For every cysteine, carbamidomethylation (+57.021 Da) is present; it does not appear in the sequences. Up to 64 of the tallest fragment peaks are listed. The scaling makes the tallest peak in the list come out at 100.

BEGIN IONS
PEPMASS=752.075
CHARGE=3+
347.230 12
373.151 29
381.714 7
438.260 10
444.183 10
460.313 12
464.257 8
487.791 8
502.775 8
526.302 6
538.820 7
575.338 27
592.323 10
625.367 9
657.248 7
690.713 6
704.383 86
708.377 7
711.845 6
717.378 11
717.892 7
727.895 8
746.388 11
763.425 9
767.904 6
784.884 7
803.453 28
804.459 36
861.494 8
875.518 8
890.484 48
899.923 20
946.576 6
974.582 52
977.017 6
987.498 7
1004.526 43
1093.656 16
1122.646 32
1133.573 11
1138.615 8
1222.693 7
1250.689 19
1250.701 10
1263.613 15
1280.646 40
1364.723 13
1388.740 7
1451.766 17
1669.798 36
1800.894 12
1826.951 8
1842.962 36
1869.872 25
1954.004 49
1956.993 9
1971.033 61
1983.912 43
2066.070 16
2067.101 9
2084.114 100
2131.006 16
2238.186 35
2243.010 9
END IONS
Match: GLLQNVHLVFENSVEDILSK, firm, 99%
Modified residues: none | Theoretical neutral mass: 2253.2005 Da | Bond coverage: 16 of 19 | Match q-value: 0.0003 | Source protein: Thrombospondin-2 (THBS2, P35442) | Protein's organism: Homo sapiens
Ions assigned:
2084.11  y18
704.38  y6
1971.03  y17
974.58  b9
1954.00  y17-NH3
890.48  y8
1004.53  y9
1280.65  y11
1842.96  y16
803.45  y7
575.34  y5
1250.69  b11
1451.77  b13
2066.07  y18-H2O
1263.61  y11-NH3
1364.72  b12
347.23  y3
460.31  y4
717.38  b13-H2O²⁺
746.39  precursor-NH3³⁺
1133.57  y10
438.26  b8²⁺
2067.10  y18-NH3
625.37  b6
502.78  y9²⁺
875.52  b8
487.79  b9²⁺
1222.69  a11
381.71  b7²⁺
987.50  y9-NH3
977.02  y17-H2O²⁺
526.30  b5

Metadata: Species: Homo sapiens. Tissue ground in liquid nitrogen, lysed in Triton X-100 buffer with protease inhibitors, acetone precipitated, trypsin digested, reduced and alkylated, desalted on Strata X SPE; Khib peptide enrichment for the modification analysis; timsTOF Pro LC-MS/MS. Peptides were produced with trypsin as the protease. Acquired on timsTOF Pro. The peak lists were processed by MaxQuant, which moves fragments of known charge to their 1+ m/z.